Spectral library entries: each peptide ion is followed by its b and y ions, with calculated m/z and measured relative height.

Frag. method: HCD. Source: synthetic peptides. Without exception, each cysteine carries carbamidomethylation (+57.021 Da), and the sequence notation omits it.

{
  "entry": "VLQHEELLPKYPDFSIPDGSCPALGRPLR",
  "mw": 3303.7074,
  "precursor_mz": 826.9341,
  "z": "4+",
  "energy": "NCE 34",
  "data": [[1395.716, 2.8, "y13"], [1350.742, 1.2, "b11"], [1228.641, 1.1, "y22++"], [1187.678, 0.8, "b10"], [1183.636, 4.6, "y11"], [1172.099, 6.8, "y21++"], [1123.573, 2.1, "y20++"], [1059.526, 10.3, "y19++"], [1039.583, 0.6, "y9"], [988.839, 1.5, "y26+++"], [977.994, 48.2, "y18++"], [962.531, 28.2, "b8"], [943.153, 0.7, "y25+++"], [929.467, 9.0, "y17++"], [879.552, 2.6, "y8"], [871.954, 26.7, "y16++"], [849.446, 27.5, "b7"], [819.430, 1.0, "y22+++"], [798.420, 14.9, "y15++"], [781.914, 1.1, "b13++"], [781.735, 3.6, "y21+++"], [754.904, 8.1, "y14++"], [749.384, 1.6, "y20+++"], [736.362, 16.2, "b6"], [711.462, 0.7, "y6"], [706.686, 3.6, "y19+++"], [698.362, 100.0, "y13++"], [675.874, 4.4, "b11++"], [652.332, 2.4, "y18+++"], [649.835, 6.2, "y12++"], [607.320, 9.3, "b5"], [598.378, 1.8, "y5"], [592.322, 79.8, "y11++"], [563.811, 1.4, "y10++"], [541.357, 0.5, "y4"], [520.295, 2.0, "y9++"], [503.605, 0.5, "y14+++"], [478.277, 7.3, "b4"], [465.910, 5.7, "y13+++"], [440.280, 3.8, "y8++"], [425.227, 0.5, "b7++"], [385.256, 9.1, "y3"], [368.685, 0.4, "b6++"], [341.218, 4.1, "b3"], [304.164, 0.4, "b5++"], [299.693, 0.4, "y5++"], [288.203, 0.7, "y2"], [213.160, 6.8, "b2"], [175.119, 12.1, "y1"]]
}

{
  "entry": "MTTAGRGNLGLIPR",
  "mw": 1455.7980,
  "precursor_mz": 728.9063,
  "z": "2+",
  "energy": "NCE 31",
  "data": [[1282.694, 14.5, "b13"], [1185.641, 84.9, "b12"], [1072.557, 52.0, "b11"], [959.473, 23.9, "b10"], [902.451, 5.2, "b9"], [839.510, 54.5, "y8"], [782.488, 15.8, "y7"], [668.445, 8.5, "y6"], [663.386, 8.0, "y13++"], [618.303, 22.4, "b6"], [612.862, 9.9, "y12++"], [593.324, 3.7, "b12++"], [562.338, 13.1, "y11++"], [555.361, 27.0, "y5"], [536.782, 4.4, "b11++"], [526.820, 4.3, "y10++"], [480.240, 12.0, "b10++"], [385.256, 20.2, "y3"], [334.143, 5.0, "b3"], [272.172, 100.0, "y2"], [233.095, 18.9, "b2"], [175.119, 51.9, "y1"]]
}

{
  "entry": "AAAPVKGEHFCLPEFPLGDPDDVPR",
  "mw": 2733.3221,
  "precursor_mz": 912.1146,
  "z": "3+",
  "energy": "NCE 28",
  "data": [[1453.696, 46.4, "y13"], [1356.643, 7.7, "y12"], [1281.641, 30.7, "b12"], [1227.600, 17.7, "y11"], [1080.532, 100.0, "y10"], [1008.526, 10.8, "b10"], [983.479, 16.9, "y9"], [961.485, 12.5, "b18++"], [870.395, 26.1, "y8"], [827.906, 19.1, "b15++"], [754.372, 25.6, "b14++"], [727.352, 13.4, "y13++"], [698.347, 77.3, "y6"], [641.324, 22.5, "b12++"], [614.304, 20.5, "y11++"], [584.782, 35.7, "b11++"], [540.770, 22.3, "y10++"], [504.767, 12.5, "b10++"], [486.267, 15.8, "y4"], [371.240, 18.8, "y3"], [272.172, 8.4, "y2"], [214.119, 7.7, "b3"], [175.119, 17.2, "y1"], [143.081, 7.5, "b2"]]
}

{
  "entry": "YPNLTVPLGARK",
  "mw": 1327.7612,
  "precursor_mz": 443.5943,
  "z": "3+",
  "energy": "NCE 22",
  "data": [[1068.652, 0.4, "y10"], [954.609, 0.4, "y9"], [898.503, 0.5, "b8"], [841.525, 2.6, "y8"], [785.419, 0.9, "b7"], [740.478, 2.2, "y7"], [688.366, 34.7, "b6"], [641.409, 43.6, "y6"], [591.835, 1.0, "b11++"], [589.298, 15.2, "b5"], [583.356, 53.0, "y11++"], [544.357, 15.9, "y5"], [534.830, 28.1, "y10++"], [488.250, 4.5, "b4"], [477.808, 5.5, "y9++"], [431.272, 44.5, "y4"], [421.266, 5.9, "y8++"], [375.166, 2.3, "b3"], [374.251, 1.8, "y3"], [370.742, 3.0, "y7++"], [321.208, 100.0, "y6++"], [303.214, 0.5, "y2"], [261.123, 7.0, "b2"], [216.140, 2.3, "y4++"], [147.113, 1.8, "y1"]]
}

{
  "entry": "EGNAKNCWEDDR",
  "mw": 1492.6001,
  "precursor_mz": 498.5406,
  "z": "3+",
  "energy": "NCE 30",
  "data": [[994.368, 12.3, "y7"], [880.325, 7.0, "y6"], [774.320, 1.8, "b7"], [720.295, 32.4, "y5"], [682.786, 8.2, "y11++"], [654.275, 4.4, "y10++"], [614.289, 1.6, "b6"], [602.738, 1.9, "b10++"], [597.254, 14.3, "y9++"], [561.735, 19.8, "y8++"], [534.215, 100.0, "y4"], [440.666, 8.5, "y6++"], [405.173, 49.9, "y3"], [360.651, 2.1, "y5++"], [290.146, 66.9, "y2"], [187.071, 2.0, "b2"], [175.119, 25.0, "y1"]]
}

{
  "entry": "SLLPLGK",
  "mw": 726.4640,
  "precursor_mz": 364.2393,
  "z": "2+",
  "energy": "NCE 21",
  "data": [[640.439, 3.0, "y6"], [527.355, 100.0, "y5"], [414.271, 83.7, "y4"], [411.260, 0.3, "b4"], [320.723, 0.9, "y6++"], [317.218, 4.7, "y3"], [314.207, 7.5, "b3"], [264.181, 7.1, "y5++"], [207.639, 2.0, "y4++"], [204.134, 10.0, "y2"], [201.123, 56.8, "b2"], [147.113, 0.8, "y1"]]
}

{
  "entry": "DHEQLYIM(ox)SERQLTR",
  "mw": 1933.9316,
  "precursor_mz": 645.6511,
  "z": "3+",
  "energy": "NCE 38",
  "data": [[899.426, 1.0, "b7"], [889.485, 1.3, "y7"], [841.930, 6.4, "y13++"], [802.453, 0.6, "y6"], [777.409, 6.7, "y12++"], [713.380, 4.4, "y11++"], [673.410, 2.4, "y5"], [656.838, 4.4, "y10++"], [623.278, 7.6, "b5"], [575.306, 2.1, "y9++"], [518.764, 0.6, "y8++"], [517.309, 5.9, "y4"], [510.194, 11.6, "b4"], [445.246, 4.1, "y7++"], [401.730, 4.5, "y6++"], [389.251, 2.7, "y3"], [382.136, 25.2, "b3"], [337.209, 7.7, "y5++"], [276.167, 3.1, "y2"], [253.093, 100.0, "b2"], [175.119, 21.8, "y1"]]
}

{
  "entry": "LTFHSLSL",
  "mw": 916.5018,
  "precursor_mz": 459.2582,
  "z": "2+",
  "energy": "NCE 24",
  "data": [[804.425, 56.2, "y7"], [786.414, 93.1, "b7"], [703.377, 66.9, "y6"], [699.382, 61.8, "b6"], [586.298, 20.9, "b5"], [556.309, 7.3, "y5"], [499.266, 7.7, "b4"], [402.716, 5.9, "y7++"], [393.711, 19.2, "b7++"], [350.195, 3.1, "b6++"], [219.134, 100.0, "y2"], [215.139, 34.4, "b2"], [132.102, 77.8, "y1"], [110.071, 3.5, "imm(H)"]]
}

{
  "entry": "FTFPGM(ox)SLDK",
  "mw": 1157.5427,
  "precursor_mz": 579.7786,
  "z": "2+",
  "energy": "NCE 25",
  "data": [[1011.482, 4.8, "y9"], [910.434, 33.2, "y8"], [897.417, 0.1, "b8"], [763.365, 100.0, "y7"], [697.301, 0.2, "b6"], [666.313, 7.3, "y6"], [609.291, 0.7, "y5"], [506.244, 1.2, "y9++"], [493.245, 0.6, "b4"], [462.256, 1.1, "y4"], [455.721, 66.8, "y8++"], [396.192, 2.1, "b3"], [382.186, 24.5, "y7++"], [375.224, 0.5, "y3"], [262.140, 1.6, "y2"], [249.123, 29.3, "b2"], [147.113, 1.6, "y1"]]
}

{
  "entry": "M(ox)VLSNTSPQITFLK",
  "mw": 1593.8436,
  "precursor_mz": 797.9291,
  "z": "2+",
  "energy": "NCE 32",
  "data": [[1447.816, 1.5, "y13"], [1348.747, 28.5, "y12"], [1235.663, 48.9, "y11"], [1188.593, 0.3, "b11"], [1148.631, 18.7, "y10"], [1087.545, 0.7, "b10"], [1034.588, 18.2, "y9"], [974.461, 1.0, "b9"], [933.540, 27.2, "y8"], [846.508, 55.3, "y7"], [749.350, 0.8, "b7"], [662.318, 2.6, "b6"], [621.397, 11.6, "y5"], [561.270, 1.9, "b5"], [508.313, 36.3, "y4"], [447.227, 7.4, "b4"], [423.758, 2.7, "y7++"], [407.265, 13.3, "y3"], [360.195, 84.8, "b3"], [260.197, 12.2, "y2"], [247.111, 100.0, "b2"], [147.113, 8.7, "y1"]]
}